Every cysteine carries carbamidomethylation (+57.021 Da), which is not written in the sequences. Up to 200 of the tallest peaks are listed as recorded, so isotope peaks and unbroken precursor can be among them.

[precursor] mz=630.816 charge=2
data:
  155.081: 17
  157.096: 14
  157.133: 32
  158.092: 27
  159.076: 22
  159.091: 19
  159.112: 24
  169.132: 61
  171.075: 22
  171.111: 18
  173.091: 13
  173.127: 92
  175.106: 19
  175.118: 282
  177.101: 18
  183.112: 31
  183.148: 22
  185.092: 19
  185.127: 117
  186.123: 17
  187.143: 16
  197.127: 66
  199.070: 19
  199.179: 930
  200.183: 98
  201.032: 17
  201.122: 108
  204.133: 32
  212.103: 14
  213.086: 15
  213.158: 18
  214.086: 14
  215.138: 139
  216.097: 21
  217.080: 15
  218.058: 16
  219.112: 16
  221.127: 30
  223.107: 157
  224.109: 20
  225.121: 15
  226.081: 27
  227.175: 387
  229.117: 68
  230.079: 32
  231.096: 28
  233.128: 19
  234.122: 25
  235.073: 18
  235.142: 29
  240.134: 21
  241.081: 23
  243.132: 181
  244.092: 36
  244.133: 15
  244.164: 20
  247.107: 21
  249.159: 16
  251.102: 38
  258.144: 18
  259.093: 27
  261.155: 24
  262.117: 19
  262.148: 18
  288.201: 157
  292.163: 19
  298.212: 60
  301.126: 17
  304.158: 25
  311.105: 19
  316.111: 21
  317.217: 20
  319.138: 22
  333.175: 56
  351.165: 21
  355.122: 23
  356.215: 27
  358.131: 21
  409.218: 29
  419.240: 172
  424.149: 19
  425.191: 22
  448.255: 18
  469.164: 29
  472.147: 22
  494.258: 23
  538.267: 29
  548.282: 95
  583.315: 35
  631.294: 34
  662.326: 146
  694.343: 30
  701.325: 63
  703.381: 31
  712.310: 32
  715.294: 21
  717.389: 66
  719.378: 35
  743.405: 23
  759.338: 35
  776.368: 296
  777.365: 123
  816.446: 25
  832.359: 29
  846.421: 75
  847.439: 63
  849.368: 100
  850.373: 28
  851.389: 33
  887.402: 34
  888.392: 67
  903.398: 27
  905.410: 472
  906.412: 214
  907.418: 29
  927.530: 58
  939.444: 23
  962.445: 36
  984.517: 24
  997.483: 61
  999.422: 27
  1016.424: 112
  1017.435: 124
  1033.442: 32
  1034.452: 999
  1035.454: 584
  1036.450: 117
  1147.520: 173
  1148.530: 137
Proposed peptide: LLEENNEMLR
Confidence: 99%
Modified residues: none
Chemical formula: C52H89N15O19S
Monoisotopic mass: 1259.6180 Da
Share of listed intensity explained: 67%
Bonds covered: 9 of 9
Observed mass: 1259.617 Da
Annotated peaks:
  158.092 y1-NH3
  175.118 y1
  199.179 a2
  200.183 a2+i
  215.138 int(LE-CO)
  216.097 int(EN-CO)
  225.121 int(LE-H2O)
  226.081 int(EN-H2O)
  227.175 b2
  231.096 int(EE-CO)
  241.081 int(EE-H2O)
  243.132 int(LE)
  244.092 int(EN)
  244.133 int(LE)+i
  259.093 int(EE)
  288.201 y2
  356.215 b3
  358.131 int(ENN)
  419.240 y3
  548.282 y4
  662.326 y5
  759.338 y6-NH3
  776.368 y6
  777.365 y6+i
  887.402 y7-H2O
  888.392 y7-NH3
  905.410 y7
  906.412 y7+i
  907.418 y7+2i
  1017.435 y8-NH3
  1034.452 y8
  1035.454 y8+i
  1036.450 y8+2i
  1147.520 y9
  1148.530 y9+i

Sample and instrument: Cleaved with trypsin. Which instrument? Q Exactive.